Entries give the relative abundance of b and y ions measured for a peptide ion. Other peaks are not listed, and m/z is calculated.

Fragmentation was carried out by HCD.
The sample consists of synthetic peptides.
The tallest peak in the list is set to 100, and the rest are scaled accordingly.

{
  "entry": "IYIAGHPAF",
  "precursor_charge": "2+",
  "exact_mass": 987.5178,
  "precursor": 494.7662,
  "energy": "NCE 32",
  "data": [[166.09,14,"y1+"],[237.12,6,"y2+"],[277.15,83,"b2+"],[334.18,70,"y3+"],[356.69,3,"y7++"],[390.24,5,"b3+"],[471.24,11,"y4+"],[528.26,19,"y5+"],[599.29,68,"y6+"],[655.36,2,"b6+"],[712.38,100,"y7+"],[752.41,2,"b7+"],[823.45,2,"b8+"],[875.44,40,"y8+"]]
}

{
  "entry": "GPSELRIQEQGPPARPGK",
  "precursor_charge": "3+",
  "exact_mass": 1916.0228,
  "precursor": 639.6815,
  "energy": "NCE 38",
  "data": [[147.11,75,"y1+"],[155.08,68,"b2+"],[204.13,33,"y2+"],[242.11,25,"b3+"],[301.19,54,"y3+"],[313.19,20,"y6++"],[361.72,20,"y7++"],[625.38,100,"y6+"],[639.35,56,"y12++"],[722.43,65,"y7+"],[773.94,33,"y14++"],[779.45,64,"y8+"],[838.47,28,"y15++"],[881.48,16,"b8+"],[881.98,66,"y16++"],[1010.53,26,"b9+"],[1195.61,22,"b11+"]]
}

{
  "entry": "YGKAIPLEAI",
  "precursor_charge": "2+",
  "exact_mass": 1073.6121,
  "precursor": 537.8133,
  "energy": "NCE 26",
  "data": [[132.10,47,"y1+"],[203.14,74,"y2+"],[221.09,2,"b2+"],[315.68,11,"b6++"],[332.18,8,"y3+"],[349.19,9,"b3+"],[372.23,11,"b7++"],[420.22,15,"b4+"],[436.75,62,"b8++"],[445.27,2,"y4+"],[472.27,21,"b9++"],[533.31,100,"b5+"],[542.32,74,"y5+"],[630.36,9,"b6+"],[655.40,2,"y6+"],[743.45,37,"b7+"],[872.49,99,"b8+"],[911.56,3,"y9+"],[943.52,59,"b9+"]]
}

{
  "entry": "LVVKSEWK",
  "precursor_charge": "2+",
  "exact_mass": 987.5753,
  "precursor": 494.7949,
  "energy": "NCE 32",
  "data": [[147.11,23,"y1+"],[213.16,60,"b2+"],[312.23,4,"b3+"],[333.19,41,"y2+"],[339.18,6,"y5++"],[388.72,26,"y6++"],[421.74,1,"b7++"],[438.25,21,"y7++"],[440.32,1,"b4+"],[462.23,6,"y3+"],[527.36,2,"b5+"],[549.27,43,"y4+"],[656.40,9,"b6+"],[677.36,48,"y5+"],[776.43,100,"y6+"],[842.48,3,"b7+"],[875.50,15,"y7+"]]
}

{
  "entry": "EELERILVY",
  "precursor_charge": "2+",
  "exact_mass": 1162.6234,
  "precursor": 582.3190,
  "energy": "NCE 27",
  "data": [[182.08,100,"y1+"],[259.09,19,"b2+"],[281.15,54,"y2+"],[329.16,1,"b5++"],[372.18,2,"b3+"],[385.71,10,"b6++"],[394.23,2,"y3+"],[442.25,21,"b7++"],[453.28,1,"y7++"],[491.78,14,"b8++"],[501.22,1,"b4+"],[507.32,1,"y4+"],[657.32,4,"b5+"],[663.42,6,"y5+"],[770.40,12,"b6+"],[792.46,10,"y6+"],[883.49,42,"b7+"],[905.55,19,"y7+"],[982.56,32,"b8+"],[1034.59,1,"y8+"]]
}

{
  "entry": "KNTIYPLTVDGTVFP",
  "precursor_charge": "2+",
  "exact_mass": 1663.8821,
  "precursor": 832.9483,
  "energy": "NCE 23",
  "data": [[116.07,38,"y1+"],[263.14,100,"y2+"],[457.28,16,"b4+"],[573.31,4,"b10++"],[601.82,2,"b11++"],[620.34,43,"b5+"],[652.35,27,"b12++"],[701.88,25,"b13++"],[717.39,3,"b6+"],[775.42,30,"b14++"],[830.48,6,"b7+"],[931.52,10,"b8+"],[1030.59,7,"b9+"],[1045.56,16,"y10+"],[1208.62,4,"y11+"],[1303.69,7,"b12+"],[1402.76,37,"b13+"]]
}